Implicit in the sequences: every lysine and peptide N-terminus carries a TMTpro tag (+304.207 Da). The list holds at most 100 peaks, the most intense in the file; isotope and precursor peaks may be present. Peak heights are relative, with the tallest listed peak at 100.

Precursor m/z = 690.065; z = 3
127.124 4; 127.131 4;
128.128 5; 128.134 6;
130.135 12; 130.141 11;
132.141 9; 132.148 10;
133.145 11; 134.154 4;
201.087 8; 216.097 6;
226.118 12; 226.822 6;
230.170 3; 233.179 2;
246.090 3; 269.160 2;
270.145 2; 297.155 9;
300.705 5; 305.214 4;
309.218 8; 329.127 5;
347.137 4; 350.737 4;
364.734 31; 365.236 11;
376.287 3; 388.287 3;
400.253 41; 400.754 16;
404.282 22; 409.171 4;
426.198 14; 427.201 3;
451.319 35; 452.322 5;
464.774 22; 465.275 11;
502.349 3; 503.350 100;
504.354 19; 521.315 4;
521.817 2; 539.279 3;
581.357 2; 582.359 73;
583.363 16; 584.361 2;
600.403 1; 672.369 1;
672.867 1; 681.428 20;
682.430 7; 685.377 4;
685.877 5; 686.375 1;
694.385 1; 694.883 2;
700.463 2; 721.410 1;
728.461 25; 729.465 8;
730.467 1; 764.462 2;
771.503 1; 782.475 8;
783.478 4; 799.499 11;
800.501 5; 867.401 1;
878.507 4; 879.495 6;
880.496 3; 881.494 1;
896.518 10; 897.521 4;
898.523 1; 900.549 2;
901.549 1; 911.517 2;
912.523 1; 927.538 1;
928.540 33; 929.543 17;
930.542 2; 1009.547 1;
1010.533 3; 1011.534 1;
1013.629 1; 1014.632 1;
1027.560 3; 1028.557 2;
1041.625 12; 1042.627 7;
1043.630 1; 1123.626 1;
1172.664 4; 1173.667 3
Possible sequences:
1. VVPQAELMNTVMK 0.99
Modifications: only the fixed ones; Elemental formula: C79[13C]14H160N18[15N]4O25S2; Share of listed intensity explained: 76%; Cleavages seen: 12 of 12; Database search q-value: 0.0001; Protein match: Uncharacterized protein (Bd1852, Q6MLZ9); Residues: 187-199; Protein's organism: Bdellovibrio bacteriovorus; Neutral mass: 2067.173 Da; Order taken from the database: none
Peak identities: 503.350 = b2, 582.359 = y2, 451.319 = y1, 928.540 = b6, 728.461 = b4, 404.282 = b1, 681.428 = y3, 504.354 = b2 13C, 929.543 = b6 13C, 583.363 = y2 13C, 426.198 = int(PQAE), 226.118 = int(PQ), 130.135 = reporter ion, 1041.625 = b7, 133.145 = reporter ion, 130.141 = reporter ion, 799.499 = b5, 896.518 = y5, 132.148 = reporter ion, 132.141 = reporter ion, 297.155 = int(PQA), 729.465 = b4 13C, 782.475 = y4, 201.087 = int(AE), 1042.627 = b7 13C, 682.430 = y3 13C, 128.134 = reporter ion, 879.495 = y5-NH3, 216.097 = int(NT), 329.127 = int(MNT-H2O), 800.501 = b5 13C, 452.322 = y1 13C, 128.128 = reporter ion, 305.214 = intact tag, 127.131 = reporter ion, 127.124 = reporter ion, 878.507 = y5-H2O, 134.154 = reporter ion, 783.478 = y4 13C, 347.137 = int(MNT), 897.521 = y5 13C, 1172.664 = b8, 1010.533 = y6-NH3, 427.201 = int(PQAE) 13C, 880.496 = y5-NH3 13C, 376.287 = a1, 1173.667 = b8 13C, 1027.560 = y6, 246.090 = int(MN), 539.279 = int(PQAEL), 584.361 = y2 13C2, 700.463 = a4, 900.549 = a6, 1028.557 = y6 13C, 930.542 = b6 13C2, 764.462 = y4-H2O, 911.517 = b6-NH3, 1011.534 = y6-NH3 13C, 1013.629 = a7, 1043.630 = b7 13C2, 1009.547 = y6-H2O, 600.403 = b3, 1123.626 = y7-NH3, 771.503 = a5, 730.467 = b4 13C2, 1014.632 = a7 13C, 901.549 = a6 13C, 898.523 = y5 13C2, 912.523 = b6-NH3 13C, 881.494 = y5-NH3 13C2

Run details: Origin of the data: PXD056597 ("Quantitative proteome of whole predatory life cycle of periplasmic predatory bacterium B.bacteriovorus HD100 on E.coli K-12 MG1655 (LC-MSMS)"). Material from Bdellovibrio bacteriovorus HD100 was analysed. Recorded for this sample: strain: HD100 and K-12 MG1655; material: cell pellet; genotype: wild type; medium: Ca/HEPES buffer. The digesting enzyme was trypsin. Instrument for these spectra: Orbitrap Fusion Lumos.